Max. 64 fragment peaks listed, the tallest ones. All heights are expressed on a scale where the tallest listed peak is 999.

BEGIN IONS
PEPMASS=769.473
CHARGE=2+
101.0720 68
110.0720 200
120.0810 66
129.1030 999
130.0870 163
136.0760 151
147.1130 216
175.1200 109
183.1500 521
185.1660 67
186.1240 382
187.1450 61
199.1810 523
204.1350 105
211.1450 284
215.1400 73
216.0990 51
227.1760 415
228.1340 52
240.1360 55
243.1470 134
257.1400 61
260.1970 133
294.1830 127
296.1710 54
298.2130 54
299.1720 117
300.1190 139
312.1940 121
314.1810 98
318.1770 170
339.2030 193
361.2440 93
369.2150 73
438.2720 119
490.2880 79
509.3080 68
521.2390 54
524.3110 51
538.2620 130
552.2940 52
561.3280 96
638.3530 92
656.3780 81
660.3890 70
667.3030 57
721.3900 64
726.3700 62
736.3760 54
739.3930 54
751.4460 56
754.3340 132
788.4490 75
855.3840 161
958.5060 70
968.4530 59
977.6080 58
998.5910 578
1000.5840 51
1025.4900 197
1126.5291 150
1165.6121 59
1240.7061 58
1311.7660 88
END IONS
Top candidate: LLAGGKPIQVAETLK, confident, 99%
Theoretical neutral mass: 1536.9239 Da; Matched intensity: 51%; Backbone bonds with an ion: 10 of 14; Protein match: Cytochrome b-c1 complex subunit 2, mitochondrial (ucr-1, O60044); Position in protein: 397-411; Species: Neurospora crassa; Measured neutral mass: 1536.931 Da; Residues whose order the peaks leave open: G4-K6, P7-I8
Labelled peaks: 129.1030 (y1-H2O), 998.5910 (y9), 199.1810 (a2), 227.1760 (b2), 147.1130 (y1), 339.2030 (PIQ internal), 130.0870 (y1-NH3), 243.1470 (GGK internal), 260.1970 (y2), 438.2720 (PIQV internal), 299.1720 (QVA internal), 314.1810 (AGGK internal), 561.3280 (y5), 361.2440 (y3), 638.3530 (PIQVAE internal), 1311.7660 (y13), 656.3780 (y13++), 490.2880 (y4), 788.4490 (y7), 660.3890 (y6), 101.0720 (immonium Q), 509.3080 (PIQVA internal), 977.6080 (b10), 298.2130 (b3)

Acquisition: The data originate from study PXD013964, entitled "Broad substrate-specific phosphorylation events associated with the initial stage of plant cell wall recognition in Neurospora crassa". The biological source of the sample is Neurospora crassa. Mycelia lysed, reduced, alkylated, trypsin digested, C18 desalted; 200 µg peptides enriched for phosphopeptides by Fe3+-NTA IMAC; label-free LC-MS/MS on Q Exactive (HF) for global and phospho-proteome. The protease used was trypsin.